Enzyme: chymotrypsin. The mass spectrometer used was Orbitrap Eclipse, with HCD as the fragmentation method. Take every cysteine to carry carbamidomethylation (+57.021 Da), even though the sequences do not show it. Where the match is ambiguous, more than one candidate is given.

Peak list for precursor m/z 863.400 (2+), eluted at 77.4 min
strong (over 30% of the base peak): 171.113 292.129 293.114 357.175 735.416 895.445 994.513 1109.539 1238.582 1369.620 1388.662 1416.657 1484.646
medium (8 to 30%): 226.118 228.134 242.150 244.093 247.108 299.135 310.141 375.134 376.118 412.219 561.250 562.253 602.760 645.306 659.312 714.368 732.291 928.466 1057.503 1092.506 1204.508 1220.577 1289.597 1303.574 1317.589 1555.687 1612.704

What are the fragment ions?
310.141 [y(2) +QY], 735.416 [y(6)], 895.445 [y(7) +C], 994.513 [y(8) +V], 1109.539 [y(9) +D], 1238.582 [y(10) +E], 1369.620 [y(11) +M], 1484.646 [y(12) +D], 1555.687 [y(13) +A], 1612.704 [y(14) +G], 171.113 [b(2) +LG], 242.150 [b(3) +A], 357.175 [b(4) +D], 732.291 [b(7) +MED], 1204.508 [b(11)], 602.760 [b(11) 2+], 1317.589 [b(12) +L], 1416.657 [b(13) +V], 292.129 [y(2)-H2O], 293.114 [y(2)-NH3], 1092.506 [y(9)-NH3], 1220.577 [y(10)-H2O], 1289.597 [a(12)], 1388.662 [a(13)], 228.134 [internal-VQ], 244.093 [internal-GAD], 375.134 [internal-DVC], 376.118 [internal-DME]

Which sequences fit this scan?
1. LGADMEDVCGRLVQY (prob. 0.99)

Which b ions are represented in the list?
b2, b3, b4, b7, b11, b12 and b13.

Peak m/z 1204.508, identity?
The peak at m/z 1204.508 is the ion b(11), which here means the first 11 residues (LGADMEDVCGR), charge 1+.